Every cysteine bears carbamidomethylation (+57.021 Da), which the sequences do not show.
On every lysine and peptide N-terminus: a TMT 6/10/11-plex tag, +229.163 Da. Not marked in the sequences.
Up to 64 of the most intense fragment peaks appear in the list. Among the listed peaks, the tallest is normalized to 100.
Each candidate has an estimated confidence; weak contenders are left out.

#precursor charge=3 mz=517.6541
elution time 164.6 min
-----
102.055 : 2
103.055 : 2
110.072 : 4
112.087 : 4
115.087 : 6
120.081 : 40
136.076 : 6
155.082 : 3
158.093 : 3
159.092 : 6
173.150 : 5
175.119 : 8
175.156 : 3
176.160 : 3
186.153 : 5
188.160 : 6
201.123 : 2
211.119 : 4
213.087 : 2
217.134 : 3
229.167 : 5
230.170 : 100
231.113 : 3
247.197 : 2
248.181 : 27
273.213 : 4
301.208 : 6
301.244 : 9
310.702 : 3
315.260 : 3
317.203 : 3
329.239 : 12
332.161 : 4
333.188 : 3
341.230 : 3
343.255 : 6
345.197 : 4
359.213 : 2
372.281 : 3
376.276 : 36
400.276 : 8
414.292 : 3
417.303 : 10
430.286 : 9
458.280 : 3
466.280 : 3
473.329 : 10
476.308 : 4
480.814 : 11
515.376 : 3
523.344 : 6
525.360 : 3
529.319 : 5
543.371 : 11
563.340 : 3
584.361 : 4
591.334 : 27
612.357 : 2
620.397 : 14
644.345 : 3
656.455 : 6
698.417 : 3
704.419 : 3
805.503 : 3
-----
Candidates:
1. VFDIARPFK (confidence 99%)
Mods: only the fixed ones; Monoisotopic mass: 1549.9386 Da; Error: +1.2 ppm; Explained intensity: 55%; Bond coverage: 7 of 8; Measured neutral mass: 1549.940 Da
Assignments: [(376.276, "y1+"), (523.344, "y2+"), (620.397, "y3+"), (310.702, "y3++"), (480.814, "y6++"), (329.239, "b1+"), (476.308, "b2+"), (591.334, "b3+"), (704.419, "b4+"), (466.280, "b6++"), (529.319, "y7-H2O++"), (301.244, "a1+"), (563.340, "a3+"), (341.230, "internal-IAR"), (112.087, "imm. R-NH3"), (120.081, "imm. F"), (230.170, "cleaved tag")]

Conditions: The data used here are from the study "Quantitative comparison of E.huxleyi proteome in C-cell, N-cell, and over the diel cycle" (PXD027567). This sample is of Emiliania huxleyi origin. The proteins were cleaved with trypsin. The instrument was Q Exactive HF, and the fragmentation method was HCD.